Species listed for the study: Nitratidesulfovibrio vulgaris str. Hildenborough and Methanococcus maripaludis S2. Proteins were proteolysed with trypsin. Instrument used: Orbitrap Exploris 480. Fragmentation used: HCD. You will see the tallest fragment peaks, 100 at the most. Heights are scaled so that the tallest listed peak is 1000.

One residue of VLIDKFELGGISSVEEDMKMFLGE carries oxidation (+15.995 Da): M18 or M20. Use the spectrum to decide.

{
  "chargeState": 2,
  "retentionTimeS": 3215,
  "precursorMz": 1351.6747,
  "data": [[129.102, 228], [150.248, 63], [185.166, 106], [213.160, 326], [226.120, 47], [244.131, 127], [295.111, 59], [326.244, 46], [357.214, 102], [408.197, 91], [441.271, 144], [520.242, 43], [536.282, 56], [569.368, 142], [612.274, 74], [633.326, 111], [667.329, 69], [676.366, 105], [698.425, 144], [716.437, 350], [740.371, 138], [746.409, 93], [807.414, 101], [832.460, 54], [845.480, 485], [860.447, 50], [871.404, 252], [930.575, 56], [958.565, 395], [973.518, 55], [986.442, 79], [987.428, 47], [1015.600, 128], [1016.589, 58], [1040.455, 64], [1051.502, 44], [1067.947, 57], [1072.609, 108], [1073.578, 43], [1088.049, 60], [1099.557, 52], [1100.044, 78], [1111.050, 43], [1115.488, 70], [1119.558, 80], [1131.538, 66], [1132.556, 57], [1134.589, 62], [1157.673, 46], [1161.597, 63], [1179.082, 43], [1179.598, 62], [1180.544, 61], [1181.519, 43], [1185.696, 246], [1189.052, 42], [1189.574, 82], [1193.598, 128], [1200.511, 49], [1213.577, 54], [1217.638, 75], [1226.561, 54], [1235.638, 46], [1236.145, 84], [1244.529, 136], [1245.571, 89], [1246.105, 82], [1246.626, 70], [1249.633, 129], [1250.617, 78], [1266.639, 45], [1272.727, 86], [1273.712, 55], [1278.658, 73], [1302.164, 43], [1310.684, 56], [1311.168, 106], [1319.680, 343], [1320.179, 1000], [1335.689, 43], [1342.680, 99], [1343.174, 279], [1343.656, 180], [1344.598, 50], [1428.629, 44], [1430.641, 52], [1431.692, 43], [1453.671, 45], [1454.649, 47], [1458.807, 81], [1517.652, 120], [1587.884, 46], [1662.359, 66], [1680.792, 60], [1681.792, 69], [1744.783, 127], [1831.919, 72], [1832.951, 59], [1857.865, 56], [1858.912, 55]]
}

A modification at M20 accounts for y5 at 612.274 and y6 at 740.371, whereas one at M18 does not. The answer is M20, corresponding to VLIDKFELGGISSVEEDMKM[Oxidation]FLGE.

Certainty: confident
Peaks accounted for: {"185.17": "a2", "213.16": "b2", "244.13": "int. DK", "295.11": "int. M[Oxidation]F", "326.24": "b3", "357.21": "int. IDK", "408.20": "int. M[Oxidation]FL", "441.27": "b4", "520.24": "int. DKFE", "569.37": "b5", "612.27": "y5", "676.37": "y6-CH4SO", "698.43": "b6-H2O", "716.44": "b6", "740.37": "y6", "807.41": "y7-CH4SO", "845.48": "b7", "871.40": "y7", "930.58": "a8", "958.57": "b8", "986.44": "y8", "1015.60": "b9", "1072.61": "b10", "1111.05": "b20-NH3^2+", "1115.49": "y9", "1119.56": "b20^2+", "1131.54": "y20^2+", "1180.54": "y21-NH3^2+", "1185.70": "b11", "1189.05": "y21^2+", "1244.53": "y10", "1249.63": "b22^2+", "1272.73": "b12", "1319.68": "p-CH4SO^2+", "1320.18": "p-CH4SO^2+ iso1", "1342.68": "p-H2O^2+", "1343.17": "p-NH3^2+", "1430.64": "y12", "1458.81": "b14", "1517.65": "y13", "1587.88": "b15", "1680.79": "y16-CH4SO", "1681.79": "y16-CH4SO iso1", "1744.78": "y16", "1831.92": "b17", "1857.87": "y17"}